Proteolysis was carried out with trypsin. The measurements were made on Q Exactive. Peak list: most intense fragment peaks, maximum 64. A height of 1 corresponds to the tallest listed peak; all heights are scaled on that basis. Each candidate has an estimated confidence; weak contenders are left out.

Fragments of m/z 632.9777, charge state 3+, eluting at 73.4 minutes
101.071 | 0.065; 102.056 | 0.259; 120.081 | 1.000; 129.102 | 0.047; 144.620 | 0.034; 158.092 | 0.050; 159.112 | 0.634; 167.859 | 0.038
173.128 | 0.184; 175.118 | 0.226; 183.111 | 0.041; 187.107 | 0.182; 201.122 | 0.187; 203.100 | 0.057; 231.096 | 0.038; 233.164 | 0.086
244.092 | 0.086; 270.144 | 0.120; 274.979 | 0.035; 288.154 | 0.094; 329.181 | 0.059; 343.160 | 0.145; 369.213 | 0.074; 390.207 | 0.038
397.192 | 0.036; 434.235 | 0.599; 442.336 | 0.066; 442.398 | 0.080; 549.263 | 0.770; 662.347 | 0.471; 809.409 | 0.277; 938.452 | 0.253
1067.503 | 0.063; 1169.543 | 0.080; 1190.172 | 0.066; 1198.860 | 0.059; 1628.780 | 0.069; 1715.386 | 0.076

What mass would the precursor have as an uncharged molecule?
Neutral mass: 1895.911 Da; formula: (m/z − 1.00728) × 3.

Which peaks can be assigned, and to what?
Q immonium = 101.07, E immonium = 102.06, F immonium = 120.08, y(1)-NH3+ = 158.09, a(2)+ = 159.11, internal-VT-CO = 173.13, y(1)+ = 175.12, internal-VT-H2O = 183.11, b(2)+ = 187.11, internal-VT = 201.12, internal-TE-CO = 203.10, internal-TE = 231.10, internal-QD = 244.09, b(3)-H2O+ = 270.14, b(3)+ = 288.15, internal-TVQ = 329.18, internal-VQD = 343.16, b(4)-H2O+ = 369.21, y(4)+ = 434.24, y(5)+ = 549.26, y(6)+ = 662.35, y(7)+ = 809.41, y(8)+ = 938.45, y(9)+ = 1067.50

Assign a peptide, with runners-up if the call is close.
SVTVQDVTEEFIDSTAR 99%

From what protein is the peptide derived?
DUF4349 domain-containing protein (HMPREF9195_01800, A0AA87TED5, Treponema medium), residues 158 to 174.